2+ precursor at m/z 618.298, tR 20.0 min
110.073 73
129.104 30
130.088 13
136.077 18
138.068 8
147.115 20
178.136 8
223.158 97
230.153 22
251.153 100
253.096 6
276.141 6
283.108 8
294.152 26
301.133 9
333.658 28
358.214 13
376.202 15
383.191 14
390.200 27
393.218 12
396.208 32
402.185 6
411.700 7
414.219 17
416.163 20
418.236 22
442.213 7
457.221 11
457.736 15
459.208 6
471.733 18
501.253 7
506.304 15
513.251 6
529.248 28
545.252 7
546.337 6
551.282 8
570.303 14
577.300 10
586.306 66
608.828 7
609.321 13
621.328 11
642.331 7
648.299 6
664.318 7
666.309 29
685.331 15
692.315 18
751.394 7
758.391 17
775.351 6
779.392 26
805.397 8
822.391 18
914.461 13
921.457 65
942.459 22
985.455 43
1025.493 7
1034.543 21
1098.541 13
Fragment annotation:
- 147.115: y_1
- 294.152: y_2
- 457.221: y_3
- 570.303: y_4
- 685.331: y_5
- 822.391: y_6
- 411.700: y_6^2
- 985.455: y_7
- 1098.541: y_8
- 251.153: b_2
- 414.219: b_3
- 551.282: b_4
- 276.141: b_4^2
- 666.309: b_5
- 333.658: b_5^2
- 779.392: b_6
- 390.200: b_6^2
- 942.459: b_7
- 471.733: b_7^2
- 545.252: b_8^2
- 129.104: y_1-H2O
- 130.088: y_1-NH3
- 230.153: y_2-CH4SO
- 393.218: y_3-CH4SO
- 506.304: y_4-CH4SO
- 621.328: y_5-CH4SO
- 758.391: y_6-CH4SO
- 921.457: y_7-CH4SO
- 1034.543: y_8-CH4SO
- 396.208: b_3-H2O
- 648.299: b_5-H2O
- 1025.493: b_8-CH4SO
- 223.158: a_2
- 751.394: a_6
- 914.461: a_7
- 586.306: prec-CH4SO^2
- 253.096: int HD
- 301.133: int YH
- 416.163: int YHD
- 529.248: int LYHD
- 110.073: Imm-H
- 136.077: Imm-Y
Peptide: HLYHDLYM(+15.99)K 99%
Modifications: oxidation on M8
Share of listed intensity explained: 83%
Bonds covered: 8 of 8
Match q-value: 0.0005
Protein: Large ribosomal subunit protein eL19 (RpL19, P36241)
Protein positions: 118-126
Order taken from the database: none

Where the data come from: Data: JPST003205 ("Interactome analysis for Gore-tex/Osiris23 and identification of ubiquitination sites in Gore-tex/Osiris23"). Taxon: Drosophila melanogaster. Sample conditions: strain: Schneider 2 (S2) cells; material: cultured cells; medium: Sf-900II serum-free medium. Peptides were generated by digestion with trypsin.